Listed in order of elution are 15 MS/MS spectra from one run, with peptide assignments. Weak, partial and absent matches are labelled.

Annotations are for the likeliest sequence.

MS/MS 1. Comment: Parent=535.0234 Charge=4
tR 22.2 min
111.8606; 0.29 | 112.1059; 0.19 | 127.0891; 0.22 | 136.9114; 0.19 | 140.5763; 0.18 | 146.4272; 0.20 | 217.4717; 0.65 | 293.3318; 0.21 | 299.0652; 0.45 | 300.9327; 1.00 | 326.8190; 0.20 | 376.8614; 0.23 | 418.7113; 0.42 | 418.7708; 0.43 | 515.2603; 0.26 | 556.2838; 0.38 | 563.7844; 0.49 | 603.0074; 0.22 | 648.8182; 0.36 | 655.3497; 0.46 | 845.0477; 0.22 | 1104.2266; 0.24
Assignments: -
Potential peptides: unassigned
Measured neutral mass: 2136.064 Da

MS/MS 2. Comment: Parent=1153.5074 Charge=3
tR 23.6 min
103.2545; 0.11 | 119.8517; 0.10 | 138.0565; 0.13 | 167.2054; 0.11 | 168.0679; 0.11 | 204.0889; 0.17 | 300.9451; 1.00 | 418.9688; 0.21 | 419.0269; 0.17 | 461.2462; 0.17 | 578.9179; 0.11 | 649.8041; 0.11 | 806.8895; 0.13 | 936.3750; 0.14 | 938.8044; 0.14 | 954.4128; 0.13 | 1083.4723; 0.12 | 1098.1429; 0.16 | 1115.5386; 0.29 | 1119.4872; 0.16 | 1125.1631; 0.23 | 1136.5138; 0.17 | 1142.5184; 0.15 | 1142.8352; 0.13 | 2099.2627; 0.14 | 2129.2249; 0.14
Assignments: -
Potential peptides: unassigned
Measured neutral mass: 3457.500 Da

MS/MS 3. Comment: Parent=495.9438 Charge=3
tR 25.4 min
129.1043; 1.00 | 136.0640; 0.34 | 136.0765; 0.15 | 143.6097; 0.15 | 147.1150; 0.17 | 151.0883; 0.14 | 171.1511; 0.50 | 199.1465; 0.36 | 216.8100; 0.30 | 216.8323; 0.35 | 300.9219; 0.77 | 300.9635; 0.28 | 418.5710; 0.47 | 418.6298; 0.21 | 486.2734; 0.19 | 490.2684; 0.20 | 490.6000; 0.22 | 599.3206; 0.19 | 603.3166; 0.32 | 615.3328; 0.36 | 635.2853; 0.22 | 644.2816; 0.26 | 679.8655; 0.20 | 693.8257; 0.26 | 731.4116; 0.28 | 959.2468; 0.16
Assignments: -
Potential peptides: unknown
Measured neutral mass: 1484.810 Da

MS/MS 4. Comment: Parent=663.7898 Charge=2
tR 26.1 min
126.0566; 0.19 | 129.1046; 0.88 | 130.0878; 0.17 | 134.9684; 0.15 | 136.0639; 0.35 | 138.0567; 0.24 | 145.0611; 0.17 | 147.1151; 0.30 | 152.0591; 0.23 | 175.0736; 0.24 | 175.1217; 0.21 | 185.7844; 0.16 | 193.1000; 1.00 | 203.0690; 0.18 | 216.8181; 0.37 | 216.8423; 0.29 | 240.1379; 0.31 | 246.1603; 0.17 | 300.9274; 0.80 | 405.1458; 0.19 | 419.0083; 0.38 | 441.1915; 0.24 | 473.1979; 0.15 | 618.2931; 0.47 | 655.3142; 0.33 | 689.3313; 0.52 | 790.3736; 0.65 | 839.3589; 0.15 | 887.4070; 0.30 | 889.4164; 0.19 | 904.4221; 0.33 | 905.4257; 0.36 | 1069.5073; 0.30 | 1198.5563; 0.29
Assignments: -
Potential peptides: unidentified
Measured neutral mass: 1325.565 Da

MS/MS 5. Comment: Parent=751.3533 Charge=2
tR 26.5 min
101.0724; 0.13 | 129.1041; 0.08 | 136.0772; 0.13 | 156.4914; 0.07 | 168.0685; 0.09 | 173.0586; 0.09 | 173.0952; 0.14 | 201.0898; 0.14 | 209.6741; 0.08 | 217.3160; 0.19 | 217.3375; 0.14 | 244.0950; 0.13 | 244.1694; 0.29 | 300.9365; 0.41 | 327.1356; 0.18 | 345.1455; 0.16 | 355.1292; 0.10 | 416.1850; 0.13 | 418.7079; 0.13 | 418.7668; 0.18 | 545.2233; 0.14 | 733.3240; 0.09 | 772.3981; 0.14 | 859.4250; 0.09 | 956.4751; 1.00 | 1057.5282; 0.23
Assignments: -
Potential peptides: not identified
Measured neutral mass: 1500.692 Da

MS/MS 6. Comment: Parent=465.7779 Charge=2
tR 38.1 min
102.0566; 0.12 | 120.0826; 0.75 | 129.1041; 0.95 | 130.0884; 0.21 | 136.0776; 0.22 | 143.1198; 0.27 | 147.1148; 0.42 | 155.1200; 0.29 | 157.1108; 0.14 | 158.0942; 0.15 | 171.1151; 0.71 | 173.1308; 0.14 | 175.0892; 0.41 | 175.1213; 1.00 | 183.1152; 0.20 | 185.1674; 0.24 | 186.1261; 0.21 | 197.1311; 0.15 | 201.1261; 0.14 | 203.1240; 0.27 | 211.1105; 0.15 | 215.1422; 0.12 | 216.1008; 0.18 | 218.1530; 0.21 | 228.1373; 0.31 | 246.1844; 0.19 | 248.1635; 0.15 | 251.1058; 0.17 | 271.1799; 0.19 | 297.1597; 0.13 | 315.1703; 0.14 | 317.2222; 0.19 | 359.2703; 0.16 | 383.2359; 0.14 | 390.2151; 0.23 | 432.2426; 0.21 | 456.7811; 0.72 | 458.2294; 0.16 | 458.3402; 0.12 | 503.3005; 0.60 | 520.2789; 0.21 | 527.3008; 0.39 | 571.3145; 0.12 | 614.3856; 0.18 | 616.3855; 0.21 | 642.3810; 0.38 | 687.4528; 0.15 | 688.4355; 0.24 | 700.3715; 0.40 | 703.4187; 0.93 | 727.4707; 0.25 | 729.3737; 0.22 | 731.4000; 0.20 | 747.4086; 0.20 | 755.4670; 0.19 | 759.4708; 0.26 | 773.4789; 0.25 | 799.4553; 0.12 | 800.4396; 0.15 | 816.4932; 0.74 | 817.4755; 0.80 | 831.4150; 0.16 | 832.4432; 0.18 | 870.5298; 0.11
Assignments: y1 +R 175.1213, y3 +NT 390.2151, y4 +L 503.3005, y5 +L 616.3855, y6 +S 703.4187, b2 +IN 228.1373, b3 +S 315.1703, y1-H2O 157.1108, y1-NH3 158.0942, y7-H2O 799.4553, y7-NH3 800.4396, b2-NH3 211.1105, b3-H2O 297.1597
Potential peptides: {"INSLLNTR": "90%"}
Bond coverage: 5 of 7; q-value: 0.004; Protein's organism: Carnobacterium divergens; Measured neutral mass: 929.541 Da

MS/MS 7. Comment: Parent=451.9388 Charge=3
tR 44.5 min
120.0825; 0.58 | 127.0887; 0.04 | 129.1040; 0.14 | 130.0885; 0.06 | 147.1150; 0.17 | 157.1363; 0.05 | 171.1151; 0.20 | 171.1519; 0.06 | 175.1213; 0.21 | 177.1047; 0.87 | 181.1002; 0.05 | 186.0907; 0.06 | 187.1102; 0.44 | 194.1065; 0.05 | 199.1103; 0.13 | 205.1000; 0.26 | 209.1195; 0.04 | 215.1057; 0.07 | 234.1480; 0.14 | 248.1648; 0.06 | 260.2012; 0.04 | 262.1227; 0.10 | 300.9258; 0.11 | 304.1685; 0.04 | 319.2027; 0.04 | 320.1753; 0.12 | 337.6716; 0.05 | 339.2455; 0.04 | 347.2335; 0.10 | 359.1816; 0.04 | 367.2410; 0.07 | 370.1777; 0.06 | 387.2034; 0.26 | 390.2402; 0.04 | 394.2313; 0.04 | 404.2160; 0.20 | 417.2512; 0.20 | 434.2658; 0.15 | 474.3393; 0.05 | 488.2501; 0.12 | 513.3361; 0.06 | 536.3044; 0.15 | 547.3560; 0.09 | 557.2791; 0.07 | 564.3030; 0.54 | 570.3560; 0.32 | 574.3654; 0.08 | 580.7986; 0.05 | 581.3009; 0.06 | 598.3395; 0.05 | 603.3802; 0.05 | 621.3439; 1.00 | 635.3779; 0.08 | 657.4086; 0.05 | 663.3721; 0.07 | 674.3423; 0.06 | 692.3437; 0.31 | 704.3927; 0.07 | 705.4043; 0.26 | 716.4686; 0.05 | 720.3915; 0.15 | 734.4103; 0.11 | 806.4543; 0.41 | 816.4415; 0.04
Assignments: y1 +K 147.1150, y2 +T 248.1648, y3 +A 319.2027, y4 +A 390.2402, y7 +PGI 657.4086, y10++ +IRV 513.3361, y11++ +N 570.3560, b2 +DV 215.1057, b5 +NIR 598.3395, y1-H2O 129.1040, y1-NH3 130.0885, a2 187.1102
Potential peptides: {"DVNIRVPGIAATK": "90%"}
Bond coverage: 8 of 12; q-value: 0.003; Measured neutral mass: 1352.795 Da

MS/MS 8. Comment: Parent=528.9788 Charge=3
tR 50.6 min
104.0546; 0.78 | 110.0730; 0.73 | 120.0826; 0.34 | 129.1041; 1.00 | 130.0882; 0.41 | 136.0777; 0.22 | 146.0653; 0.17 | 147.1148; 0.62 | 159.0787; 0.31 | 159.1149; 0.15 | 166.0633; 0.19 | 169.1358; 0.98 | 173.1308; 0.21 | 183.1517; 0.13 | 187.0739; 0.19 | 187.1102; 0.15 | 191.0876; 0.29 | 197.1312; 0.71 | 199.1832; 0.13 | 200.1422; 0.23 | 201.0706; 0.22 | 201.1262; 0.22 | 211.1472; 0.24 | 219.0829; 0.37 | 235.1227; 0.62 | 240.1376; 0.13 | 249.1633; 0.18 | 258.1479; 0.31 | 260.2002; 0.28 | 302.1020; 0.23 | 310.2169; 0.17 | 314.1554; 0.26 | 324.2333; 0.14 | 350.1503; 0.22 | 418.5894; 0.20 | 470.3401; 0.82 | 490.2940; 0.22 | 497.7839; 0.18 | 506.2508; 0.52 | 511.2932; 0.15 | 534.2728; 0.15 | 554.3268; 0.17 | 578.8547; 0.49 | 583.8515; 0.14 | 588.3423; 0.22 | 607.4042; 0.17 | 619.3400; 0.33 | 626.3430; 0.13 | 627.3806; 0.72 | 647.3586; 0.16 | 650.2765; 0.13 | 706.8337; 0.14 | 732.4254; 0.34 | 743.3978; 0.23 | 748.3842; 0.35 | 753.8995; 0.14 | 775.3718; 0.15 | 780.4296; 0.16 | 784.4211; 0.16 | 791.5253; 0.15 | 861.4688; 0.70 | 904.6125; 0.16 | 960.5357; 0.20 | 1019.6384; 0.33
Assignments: y1 +K 147.1148, y2 +L 260.2002, y4 +PL 470.3401, y5 +H 607.4042, y7 +AI 791.5253, y8 +L 904.6125, y9 +D 1019.6384, y10++ +H 578.8547, y11++ +P 627.3806, y11+++ 418.5894, b2 +MS 219.0829, y1-H2O 129.1041, y1-NH3 130.0882, b2-H2O 201.0706, b3-H2O 314.1554, a2 191.0876, internal-PLL 324.2333, internal-PHD 350.1503, internal-PHDLA 534.2728, internal-PHDLAI 647.3586, Imm-M 104.0546, Imm-H 110.0730
Potential peptides: {"MSLPHDLAIHPLLK": "95%"}
Bond coverage: 10 of 13; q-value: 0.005; Protein's organism: Carnobacterium divergens; Measured neutral mass: 1583.915 Da

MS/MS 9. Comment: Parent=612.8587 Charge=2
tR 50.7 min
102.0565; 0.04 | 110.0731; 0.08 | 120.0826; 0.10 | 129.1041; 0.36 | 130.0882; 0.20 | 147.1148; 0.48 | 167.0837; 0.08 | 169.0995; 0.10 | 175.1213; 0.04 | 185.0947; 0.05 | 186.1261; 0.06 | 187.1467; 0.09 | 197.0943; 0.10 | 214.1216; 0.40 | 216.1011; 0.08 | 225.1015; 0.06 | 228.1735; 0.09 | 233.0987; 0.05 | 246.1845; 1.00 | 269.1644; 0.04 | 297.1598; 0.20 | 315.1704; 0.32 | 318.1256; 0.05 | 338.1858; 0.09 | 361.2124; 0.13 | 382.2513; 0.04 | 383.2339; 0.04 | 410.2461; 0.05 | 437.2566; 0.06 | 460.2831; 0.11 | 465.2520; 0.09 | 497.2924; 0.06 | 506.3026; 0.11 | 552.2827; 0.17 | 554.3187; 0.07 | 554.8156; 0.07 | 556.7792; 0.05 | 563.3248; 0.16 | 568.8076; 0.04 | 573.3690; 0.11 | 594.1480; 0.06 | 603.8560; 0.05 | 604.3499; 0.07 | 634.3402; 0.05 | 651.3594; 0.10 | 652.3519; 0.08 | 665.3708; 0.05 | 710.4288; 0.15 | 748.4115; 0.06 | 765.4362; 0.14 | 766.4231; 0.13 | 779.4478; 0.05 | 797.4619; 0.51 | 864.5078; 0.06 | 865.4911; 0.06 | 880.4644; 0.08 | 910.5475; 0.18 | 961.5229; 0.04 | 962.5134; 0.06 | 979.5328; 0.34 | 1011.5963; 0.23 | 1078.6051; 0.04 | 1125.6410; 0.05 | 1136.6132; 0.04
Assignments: y1 +K 147.1148, y2 +V 246.1845, y3 +D 361.2124, y10 1011.5963, y10++ 506.3026, b3 +GGV 214.1216, b10 864.5078, b11 +D 979.5328, b12 +V 1078.6051, y1-H2O 129.1041, y1-NH3 130.0882, y2-H2O 228.1735, y10-H2O++ 497.2924, b6-H2O 437.2566, b11-H2O 961.5229, b11-NH3 962.5134, a3 186.1261, prec-H2O++ 603.8560, prec-NH3++ 604.3499, internal-AP 169.0995, internal-APQ 297.1598, internal-APQL 410.2461
Potential peptides: {"GGVGLAAPQLDVK": "40%"}
Measured neutral mass: 1223.703 Da

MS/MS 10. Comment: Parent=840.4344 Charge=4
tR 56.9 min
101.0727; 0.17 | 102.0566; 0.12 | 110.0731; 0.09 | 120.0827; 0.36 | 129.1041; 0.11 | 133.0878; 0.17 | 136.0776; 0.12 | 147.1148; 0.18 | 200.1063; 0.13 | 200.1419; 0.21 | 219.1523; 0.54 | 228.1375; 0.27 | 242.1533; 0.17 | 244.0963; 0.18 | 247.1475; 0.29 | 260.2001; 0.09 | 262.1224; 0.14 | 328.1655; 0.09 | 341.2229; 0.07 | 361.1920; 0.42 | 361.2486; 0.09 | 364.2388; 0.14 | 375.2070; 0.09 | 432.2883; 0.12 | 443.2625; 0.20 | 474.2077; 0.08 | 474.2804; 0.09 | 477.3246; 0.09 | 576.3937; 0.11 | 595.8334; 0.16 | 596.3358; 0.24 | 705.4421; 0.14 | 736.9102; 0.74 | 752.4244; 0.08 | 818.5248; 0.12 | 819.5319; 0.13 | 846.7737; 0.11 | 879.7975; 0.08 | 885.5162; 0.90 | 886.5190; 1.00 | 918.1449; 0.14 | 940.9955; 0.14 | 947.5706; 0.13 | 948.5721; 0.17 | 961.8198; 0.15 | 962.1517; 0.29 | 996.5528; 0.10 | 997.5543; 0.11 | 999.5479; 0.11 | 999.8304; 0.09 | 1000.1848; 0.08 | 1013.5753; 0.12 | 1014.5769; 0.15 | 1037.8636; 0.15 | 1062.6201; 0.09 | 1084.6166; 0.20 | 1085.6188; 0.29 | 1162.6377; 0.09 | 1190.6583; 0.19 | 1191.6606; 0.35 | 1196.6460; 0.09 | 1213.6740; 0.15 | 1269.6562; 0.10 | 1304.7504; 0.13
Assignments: -
Potential peptides: unknown
Measured neutral mass: 3357.708 Da

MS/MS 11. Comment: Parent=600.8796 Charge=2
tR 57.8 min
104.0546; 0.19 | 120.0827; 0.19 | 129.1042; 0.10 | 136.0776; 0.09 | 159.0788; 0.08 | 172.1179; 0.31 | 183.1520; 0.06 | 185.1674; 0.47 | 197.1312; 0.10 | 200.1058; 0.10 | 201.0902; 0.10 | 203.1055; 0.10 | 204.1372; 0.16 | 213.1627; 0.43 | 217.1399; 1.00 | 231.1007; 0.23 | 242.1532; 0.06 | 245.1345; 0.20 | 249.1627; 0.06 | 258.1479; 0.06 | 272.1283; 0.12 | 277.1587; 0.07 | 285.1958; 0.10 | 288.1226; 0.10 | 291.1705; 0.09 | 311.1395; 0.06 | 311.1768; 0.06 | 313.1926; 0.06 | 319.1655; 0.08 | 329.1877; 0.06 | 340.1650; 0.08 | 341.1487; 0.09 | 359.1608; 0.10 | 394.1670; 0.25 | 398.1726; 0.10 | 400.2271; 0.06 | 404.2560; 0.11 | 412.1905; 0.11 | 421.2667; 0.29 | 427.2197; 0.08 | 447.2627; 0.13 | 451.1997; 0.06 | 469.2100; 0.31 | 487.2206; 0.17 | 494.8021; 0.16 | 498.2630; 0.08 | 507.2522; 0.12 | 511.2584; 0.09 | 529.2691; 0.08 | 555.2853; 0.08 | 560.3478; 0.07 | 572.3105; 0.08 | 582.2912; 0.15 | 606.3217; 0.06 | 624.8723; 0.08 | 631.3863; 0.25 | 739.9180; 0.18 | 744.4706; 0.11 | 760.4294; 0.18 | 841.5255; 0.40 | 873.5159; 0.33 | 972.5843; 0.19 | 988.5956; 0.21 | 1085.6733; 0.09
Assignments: y6 631.3863, y7 +L 744.4706, y8 +P 841.5255, y8++ 421.2667, y9 +F 988.5956, y9++ 494.8021, b2 +VI 213.1627, y1-H2O 129.1042, y3-H2O 285.1958, y4-NH3 400.2271, a2 185.1674, internal-TLN-H2O 311.1768, internal-TLN 329.1877, Imm-F 120.0827
Potential peptides: {"VIFPLTLNGVK": "85%"}
Bond coverage: 4 of 10; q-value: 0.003; Measured neutral mass: 1199.745 Da

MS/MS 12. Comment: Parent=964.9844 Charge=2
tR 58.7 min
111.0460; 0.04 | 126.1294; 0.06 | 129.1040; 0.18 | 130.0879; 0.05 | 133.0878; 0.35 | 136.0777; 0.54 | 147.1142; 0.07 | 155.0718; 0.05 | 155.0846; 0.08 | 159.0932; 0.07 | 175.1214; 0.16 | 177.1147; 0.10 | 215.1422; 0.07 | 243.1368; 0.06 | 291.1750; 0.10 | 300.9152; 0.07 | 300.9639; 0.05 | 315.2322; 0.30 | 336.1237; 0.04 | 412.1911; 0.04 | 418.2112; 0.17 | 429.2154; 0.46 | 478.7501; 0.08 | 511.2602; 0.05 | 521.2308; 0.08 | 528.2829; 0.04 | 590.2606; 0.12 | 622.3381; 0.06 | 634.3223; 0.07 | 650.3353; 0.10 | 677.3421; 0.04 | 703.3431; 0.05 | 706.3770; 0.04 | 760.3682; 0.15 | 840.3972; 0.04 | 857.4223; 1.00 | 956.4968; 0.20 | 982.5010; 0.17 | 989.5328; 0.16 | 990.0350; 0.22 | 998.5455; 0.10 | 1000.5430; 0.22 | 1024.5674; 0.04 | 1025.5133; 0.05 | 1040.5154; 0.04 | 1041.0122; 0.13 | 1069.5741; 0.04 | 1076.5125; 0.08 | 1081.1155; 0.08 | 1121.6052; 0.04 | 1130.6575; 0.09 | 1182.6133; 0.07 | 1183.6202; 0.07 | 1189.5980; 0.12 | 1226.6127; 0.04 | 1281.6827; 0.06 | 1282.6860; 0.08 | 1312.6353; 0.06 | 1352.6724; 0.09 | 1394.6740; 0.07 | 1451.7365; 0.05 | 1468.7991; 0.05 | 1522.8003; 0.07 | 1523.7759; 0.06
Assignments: -
Potential peptides: no confident match
Measured neutral mass: 1927.954 Da

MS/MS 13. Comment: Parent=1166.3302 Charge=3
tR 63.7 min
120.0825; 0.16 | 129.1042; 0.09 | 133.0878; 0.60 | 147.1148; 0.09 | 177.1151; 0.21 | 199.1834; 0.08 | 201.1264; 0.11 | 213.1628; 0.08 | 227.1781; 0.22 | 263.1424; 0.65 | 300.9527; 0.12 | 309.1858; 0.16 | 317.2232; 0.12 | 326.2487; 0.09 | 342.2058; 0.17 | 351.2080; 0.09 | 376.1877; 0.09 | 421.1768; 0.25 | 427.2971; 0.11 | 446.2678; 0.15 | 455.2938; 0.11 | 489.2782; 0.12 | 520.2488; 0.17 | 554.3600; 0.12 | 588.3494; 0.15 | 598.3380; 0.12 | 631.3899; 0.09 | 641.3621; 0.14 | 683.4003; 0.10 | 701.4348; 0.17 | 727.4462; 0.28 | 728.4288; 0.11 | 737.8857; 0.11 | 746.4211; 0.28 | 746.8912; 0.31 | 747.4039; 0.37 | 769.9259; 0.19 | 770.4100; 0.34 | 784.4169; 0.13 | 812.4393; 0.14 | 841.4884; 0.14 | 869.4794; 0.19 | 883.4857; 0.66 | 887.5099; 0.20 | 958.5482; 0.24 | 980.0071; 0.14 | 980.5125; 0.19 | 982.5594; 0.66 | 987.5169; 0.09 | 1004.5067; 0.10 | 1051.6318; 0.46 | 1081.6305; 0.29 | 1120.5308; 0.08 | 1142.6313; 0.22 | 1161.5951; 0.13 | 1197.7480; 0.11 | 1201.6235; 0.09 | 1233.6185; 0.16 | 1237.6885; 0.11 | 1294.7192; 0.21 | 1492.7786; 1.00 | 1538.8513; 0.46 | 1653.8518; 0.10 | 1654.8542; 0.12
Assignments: -
Potential peptides: unidentified
Measured neutral mass: 3495.969 Da

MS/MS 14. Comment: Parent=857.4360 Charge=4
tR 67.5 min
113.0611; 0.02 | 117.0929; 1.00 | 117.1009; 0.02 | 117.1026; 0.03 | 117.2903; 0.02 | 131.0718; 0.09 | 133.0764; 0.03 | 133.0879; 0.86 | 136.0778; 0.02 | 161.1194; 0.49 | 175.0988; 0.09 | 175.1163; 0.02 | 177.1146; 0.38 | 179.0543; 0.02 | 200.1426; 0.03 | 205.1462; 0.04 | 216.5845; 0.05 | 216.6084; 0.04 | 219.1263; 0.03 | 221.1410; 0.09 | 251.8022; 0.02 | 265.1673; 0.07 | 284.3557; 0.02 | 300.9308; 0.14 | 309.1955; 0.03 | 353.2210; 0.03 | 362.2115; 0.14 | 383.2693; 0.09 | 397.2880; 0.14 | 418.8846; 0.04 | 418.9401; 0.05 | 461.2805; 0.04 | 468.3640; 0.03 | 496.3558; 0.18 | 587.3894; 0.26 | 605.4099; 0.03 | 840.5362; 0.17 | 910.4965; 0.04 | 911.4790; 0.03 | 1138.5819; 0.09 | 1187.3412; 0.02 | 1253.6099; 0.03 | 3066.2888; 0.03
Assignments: -
Potential peptides: no confident match
Measured neutral mass: 3425.715 Da

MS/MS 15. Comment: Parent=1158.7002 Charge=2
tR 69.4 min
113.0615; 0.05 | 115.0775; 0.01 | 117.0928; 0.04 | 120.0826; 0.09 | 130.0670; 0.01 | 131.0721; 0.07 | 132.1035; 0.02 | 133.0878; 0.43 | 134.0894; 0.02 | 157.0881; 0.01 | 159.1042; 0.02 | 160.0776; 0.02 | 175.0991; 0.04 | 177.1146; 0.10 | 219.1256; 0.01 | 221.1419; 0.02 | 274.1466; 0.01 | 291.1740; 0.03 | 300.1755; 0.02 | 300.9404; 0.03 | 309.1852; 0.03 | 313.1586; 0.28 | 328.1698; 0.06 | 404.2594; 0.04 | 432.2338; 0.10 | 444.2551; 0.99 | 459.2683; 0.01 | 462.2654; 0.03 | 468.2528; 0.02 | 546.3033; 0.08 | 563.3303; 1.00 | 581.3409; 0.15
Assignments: -
Potential peptides: unknown
Measured neutral mass: 2315.386 Da

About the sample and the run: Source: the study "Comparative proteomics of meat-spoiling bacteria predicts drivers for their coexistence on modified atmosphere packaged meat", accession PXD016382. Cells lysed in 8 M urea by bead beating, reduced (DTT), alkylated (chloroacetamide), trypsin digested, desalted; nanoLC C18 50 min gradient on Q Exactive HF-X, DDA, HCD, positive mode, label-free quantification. Proteins were digested with trypsin. Fragmentation by HCD; spectra measured on Q Exactive HF-X.